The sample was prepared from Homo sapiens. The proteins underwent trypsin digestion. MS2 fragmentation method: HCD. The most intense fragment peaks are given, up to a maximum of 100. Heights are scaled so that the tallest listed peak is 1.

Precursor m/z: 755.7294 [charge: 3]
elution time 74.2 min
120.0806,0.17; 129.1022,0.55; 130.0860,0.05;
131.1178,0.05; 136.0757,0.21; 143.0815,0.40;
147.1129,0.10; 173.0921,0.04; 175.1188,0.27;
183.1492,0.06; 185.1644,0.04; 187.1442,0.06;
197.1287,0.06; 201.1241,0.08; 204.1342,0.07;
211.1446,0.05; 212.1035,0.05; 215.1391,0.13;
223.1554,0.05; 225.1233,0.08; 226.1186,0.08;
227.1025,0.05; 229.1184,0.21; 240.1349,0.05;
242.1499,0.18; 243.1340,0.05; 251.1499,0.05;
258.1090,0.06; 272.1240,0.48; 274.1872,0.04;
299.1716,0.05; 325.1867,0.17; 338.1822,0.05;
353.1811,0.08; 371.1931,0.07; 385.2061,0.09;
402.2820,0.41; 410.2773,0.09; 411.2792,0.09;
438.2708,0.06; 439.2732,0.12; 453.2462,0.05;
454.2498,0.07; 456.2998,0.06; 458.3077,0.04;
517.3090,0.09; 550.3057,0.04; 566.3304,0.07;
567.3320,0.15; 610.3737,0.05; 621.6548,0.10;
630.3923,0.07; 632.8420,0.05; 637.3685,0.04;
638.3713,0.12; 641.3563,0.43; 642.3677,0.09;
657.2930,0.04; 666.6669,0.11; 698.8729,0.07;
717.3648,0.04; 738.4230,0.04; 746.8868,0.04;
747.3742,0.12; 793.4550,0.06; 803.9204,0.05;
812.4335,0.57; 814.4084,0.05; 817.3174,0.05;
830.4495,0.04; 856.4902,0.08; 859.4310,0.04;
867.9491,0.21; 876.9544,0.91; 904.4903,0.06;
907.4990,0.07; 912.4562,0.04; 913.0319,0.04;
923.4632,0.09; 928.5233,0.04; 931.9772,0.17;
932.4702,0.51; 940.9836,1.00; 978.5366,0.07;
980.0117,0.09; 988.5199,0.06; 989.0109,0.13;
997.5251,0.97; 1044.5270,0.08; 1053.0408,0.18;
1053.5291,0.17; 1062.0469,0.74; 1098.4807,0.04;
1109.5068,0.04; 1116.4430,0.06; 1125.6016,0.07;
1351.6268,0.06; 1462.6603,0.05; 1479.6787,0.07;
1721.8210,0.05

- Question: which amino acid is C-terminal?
  Residue: arginine (R).

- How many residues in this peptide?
  Number of residues: 18.

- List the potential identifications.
  [Carbamyl]-VELQELNDRFANYIDKVR
Certainty: very high, 99%

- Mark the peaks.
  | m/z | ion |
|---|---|
| 175.12 | y1 |
| 274.19 | y2 |
| 402.28 | y3 |
| 517.31 | y4 |
| 630.39 | y5 |
| 793.46 | y6 |
| 907.50 | y7 |
| 454.25 | y7²⁺ |
| 978.54 | y8 |
| 1125.60 | y9 |
| 641.36 | y10²⁺ |
| 698.87 | y11²⁺ |
| 812.43 | y13²⁺ |
| 876.95 | y14²⁺ |
| 940.98 | y15²⁺ |
| 997.53 | y16²⁺ |
| 1062.05 | y17²⁺ |
| 143.08 | b1 |
| 272.12 | b2 |
| 385.21 | b3 |
| 632.84 | y10-NH3²⁺ |
| 746.89 | y12-H2O²⁺ |
| 747.37 | y12-NH3²⁺ |
| 803.92 | y13-NH3²⁺ |
| 867.95 | y14-H2O²⁺ |
| 931.98 | y15-H2O²⁺ |
| 932.47 | y15-NH3²⁺ |
| 988.52 | y16-H2O²⁺ |
| 989.01 | y16-NH3²⁺ |
| 1053.04 | y17-H2O²⁺ |
| 1053.53 | y17-NH3²⁺ |
| 201.12 | ID-CO internal |
| 215.14 | EL-CO internal |
| 225.12 | EL-H2O internal |
| 229.12 | ID internal |
| 242.15 | LQ internal |
| 243.13 | EL internal |
| 258.11 | QE internal |
| 353.18 | ELQ-H2O internal |
| 371.19 | ELQ internal |
| 120.08 | F immonium |
| 136.08 | Y immonium |

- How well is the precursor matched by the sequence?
  The error is +5.0 ppm relative to the theoretical m/z of 755.7256.